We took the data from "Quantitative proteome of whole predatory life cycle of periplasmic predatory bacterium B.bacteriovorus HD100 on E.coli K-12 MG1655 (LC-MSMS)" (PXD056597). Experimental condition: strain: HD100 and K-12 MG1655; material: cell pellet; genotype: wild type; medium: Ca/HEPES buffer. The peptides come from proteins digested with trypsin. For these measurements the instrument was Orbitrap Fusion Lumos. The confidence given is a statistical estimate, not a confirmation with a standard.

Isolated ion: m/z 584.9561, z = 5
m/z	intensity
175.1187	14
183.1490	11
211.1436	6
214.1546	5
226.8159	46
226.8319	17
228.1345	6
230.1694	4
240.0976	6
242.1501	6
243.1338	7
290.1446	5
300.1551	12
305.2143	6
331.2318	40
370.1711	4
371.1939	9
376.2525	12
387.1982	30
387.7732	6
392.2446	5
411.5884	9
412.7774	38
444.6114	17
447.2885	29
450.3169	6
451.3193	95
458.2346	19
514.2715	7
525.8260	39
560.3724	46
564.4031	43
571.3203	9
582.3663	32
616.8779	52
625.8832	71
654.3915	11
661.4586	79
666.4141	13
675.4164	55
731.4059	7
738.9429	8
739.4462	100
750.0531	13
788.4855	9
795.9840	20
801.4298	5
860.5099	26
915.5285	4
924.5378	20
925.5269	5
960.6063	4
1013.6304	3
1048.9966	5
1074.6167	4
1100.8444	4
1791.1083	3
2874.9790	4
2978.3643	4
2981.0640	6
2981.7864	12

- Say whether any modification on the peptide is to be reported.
  Yes. On the peptide: a TMTpro tag on the N-terminus, a TMTpro tag on K2 and a TMTpro tag on K18.

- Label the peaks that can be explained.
  y1 451.3193, y2 564.4031, y3 661.4586, y3²⁺ 331.2318, y4²⁺ 387.7732, y6 960.6063, b1 392.2446, b2²⁺ 412.7774, b4²⁺ 525.8260, b5²⁺ 582.3663, b6²⁺ 625.8832, b7²⁺ 675.4164, b8²⁺ 739.4462, b9²⁺ 795.9840, b10²⁺ 860.5099, b11²⁺ 924.5378, b6-H2O²⁺ 616.8779, b7-H2O²⁺ 666.4141, b11-H2O²⁺ 915.5285, int LP-CO 183.1490, int LP 211.1436, int QL-CO 214.1546, int VQ 228.1345, int QL 242.1501, int EL 243.1338, int LGE 300.1551, int QLE 371.1939, whole tag 305.2143

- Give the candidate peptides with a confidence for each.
  (+304.21)-SK(+304.21)PELSVQLEQLGELPIK(+304.21)
Probability correct: 99%

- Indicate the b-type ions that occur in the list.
  b1, b2, b4, b5, b6, b7, b8, b9, b10 and b11.